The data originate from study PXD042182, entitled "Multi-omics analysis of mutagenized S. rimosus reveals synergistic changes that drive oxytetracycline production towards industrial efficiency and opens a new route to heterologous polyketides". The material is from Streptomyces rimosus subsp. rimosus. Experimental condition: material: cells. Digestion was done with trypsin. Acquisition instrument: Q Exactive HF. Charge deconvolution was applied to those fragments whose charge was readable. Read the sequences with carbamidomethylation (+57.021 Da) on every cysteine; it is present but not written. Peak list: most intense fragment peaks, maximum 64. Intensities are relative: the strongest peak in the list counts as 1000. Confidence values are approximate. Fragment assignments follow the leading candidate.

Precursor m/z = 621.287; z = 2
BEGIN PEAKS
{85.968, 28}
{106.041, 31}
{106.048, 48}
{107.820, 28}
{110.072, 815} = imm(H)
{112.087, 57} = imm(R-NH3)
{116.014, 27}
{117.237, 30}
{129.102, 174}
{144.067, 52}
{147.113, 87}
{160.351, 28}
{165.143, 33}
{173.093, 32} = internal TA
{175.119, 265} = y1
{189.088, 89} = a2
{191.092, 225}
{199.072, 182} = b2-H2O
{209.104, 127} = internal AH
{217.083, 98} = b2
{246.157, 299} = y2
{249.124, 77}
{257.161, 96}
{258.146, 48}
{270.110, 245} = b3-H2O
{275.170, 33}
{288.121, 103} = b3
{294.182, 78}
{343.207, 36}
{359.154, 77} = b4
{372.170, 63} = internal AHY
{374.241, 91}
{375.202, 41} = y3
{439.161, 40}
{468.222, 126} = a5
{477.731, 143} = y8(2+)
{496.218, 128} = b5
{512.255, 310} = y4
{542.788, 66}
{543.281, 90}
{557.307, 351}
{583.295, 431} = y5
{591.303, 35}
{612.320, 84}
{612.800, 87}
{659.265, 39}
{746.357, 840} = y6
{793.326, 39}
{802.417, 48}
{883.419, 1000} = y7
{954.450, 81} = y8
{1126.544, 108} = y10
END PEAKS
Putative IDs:
* DTAAHYAHEAR | secure, 99%
Elemental formula: C52H76N18O18 | Explained intensity: 73% | Bond coverage: 10 of 10 | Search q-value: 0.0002 | Species: Streptomyces rimosus | Order taken from the database: none